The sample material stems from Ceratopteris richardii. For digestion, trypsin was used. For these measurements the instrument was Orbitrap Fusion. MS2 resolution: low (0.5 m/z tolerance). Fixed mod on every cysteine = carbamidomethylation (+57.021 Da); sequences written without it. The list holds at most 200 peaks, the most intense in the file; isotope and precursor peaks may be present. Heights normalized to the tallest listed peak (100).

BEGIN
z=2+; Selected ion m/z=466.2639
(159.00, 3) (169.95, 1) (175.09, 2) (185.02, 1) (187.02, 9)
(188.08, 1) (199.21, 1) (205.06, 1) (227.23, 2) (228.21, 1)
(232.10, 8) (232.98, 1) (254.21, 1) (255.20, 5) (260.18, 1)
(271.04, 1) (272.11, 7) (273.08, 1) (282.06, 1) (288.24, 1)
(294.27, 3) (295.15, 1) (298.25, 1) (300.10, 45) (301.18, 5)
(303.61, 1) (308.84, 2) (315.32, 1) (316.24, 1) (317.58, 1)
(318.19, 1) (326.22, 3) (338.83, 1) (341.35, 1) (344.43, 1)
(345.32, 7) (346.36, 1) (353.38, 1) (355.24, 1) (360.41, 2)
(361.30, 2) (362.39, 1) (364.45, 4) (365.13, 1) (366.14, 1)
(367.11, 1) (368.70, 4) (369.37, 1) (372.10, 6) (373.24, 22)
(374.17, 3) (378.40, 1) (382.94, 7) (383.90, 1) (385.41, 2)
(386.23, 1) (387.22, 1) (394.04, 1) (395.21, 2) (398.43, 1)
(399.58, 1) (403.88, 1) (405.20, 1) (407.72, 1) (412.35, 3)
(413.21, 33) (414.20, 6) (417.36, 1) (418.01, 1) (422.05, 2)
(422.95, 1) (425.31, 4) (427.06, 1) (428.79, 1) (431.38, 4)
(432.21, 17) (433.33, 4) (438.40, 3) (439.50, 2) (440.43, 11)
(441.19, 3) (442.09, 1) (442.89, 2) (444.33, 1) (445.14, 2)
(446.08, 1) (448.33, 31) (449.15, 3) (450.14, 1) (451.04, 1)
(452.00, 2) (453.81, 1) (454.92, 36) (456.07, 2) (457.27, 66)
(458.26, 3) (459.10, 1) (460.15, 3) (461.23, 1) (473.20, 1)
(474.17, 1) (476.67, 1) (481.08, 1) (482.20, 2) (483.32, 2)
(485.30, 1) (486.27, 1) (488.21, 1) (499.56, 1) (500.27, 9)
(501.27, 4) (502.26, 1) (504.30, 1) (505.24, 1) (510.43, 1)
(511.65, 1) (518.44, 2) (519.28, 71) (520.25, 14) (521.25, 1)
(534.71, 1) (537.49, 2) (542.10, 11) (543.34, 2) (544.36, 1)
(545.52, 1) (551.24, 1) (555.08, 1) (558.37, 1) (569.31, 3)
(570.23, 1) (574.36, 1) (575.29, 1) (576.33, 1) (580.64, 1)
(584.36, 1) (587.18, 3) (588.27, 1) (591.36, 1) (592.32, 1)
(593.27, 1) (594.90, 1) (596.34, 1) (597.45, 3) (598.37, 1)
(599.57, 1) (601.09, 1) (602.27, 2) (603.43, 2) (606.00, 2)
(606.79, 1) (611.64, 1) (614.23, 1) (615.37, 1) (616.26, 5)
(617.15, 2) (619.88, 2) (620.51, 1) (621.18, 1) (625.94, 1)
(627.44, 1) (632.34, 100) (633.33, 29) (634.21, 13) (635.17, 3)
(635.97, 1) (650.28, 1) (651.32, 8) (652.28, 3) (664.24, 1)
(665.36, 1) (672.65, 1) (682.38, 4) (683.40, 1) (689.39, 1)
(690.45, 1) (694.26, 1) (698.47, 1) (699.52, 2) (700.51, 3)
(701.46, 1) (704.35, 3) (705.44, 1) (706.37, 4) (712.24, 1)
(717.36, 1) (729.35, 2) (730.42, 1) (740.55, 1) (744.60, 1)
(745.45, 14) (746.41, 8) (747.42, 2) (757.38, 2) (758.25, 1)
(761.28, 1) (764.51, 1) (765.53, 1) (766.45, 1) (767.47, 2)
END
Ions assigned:
175.09,y1
232.10,y2
345.32,y3
432.21,y4
519.28,y5
632.34,y6
745.45,y7
373.24,y7++
187.02,b2
300.10,b3
413.21,b4
500.27,b5
700.51,b7
482.20,b5-H2O
569.31,b6-H2O
682.38,b7-H2O
159.00,a2
272.11,a3
457.27,precursor-H2O++
433.33,y4 iso1
520.25,y5 iso1
570.23,b6-H2O iso1
633.33,y6 iso1
683.40,b7-H2O iso1
701.46,b7 iso1
746.41,y7 iso1
ID: DAILSSLGR
Confidence: secure, 99%
Elemental formula: C39H70N12O14
Calculated monoisotopic mass: 930.5134 Da
Bonds covered: 7 of 8
Protein match: alanine transaminase (KP509_06G011200, A0A8T2ULT8)
Protein positions: 431-439
Species: Ceratopteris richardii
Neutral mass: 930.513 Da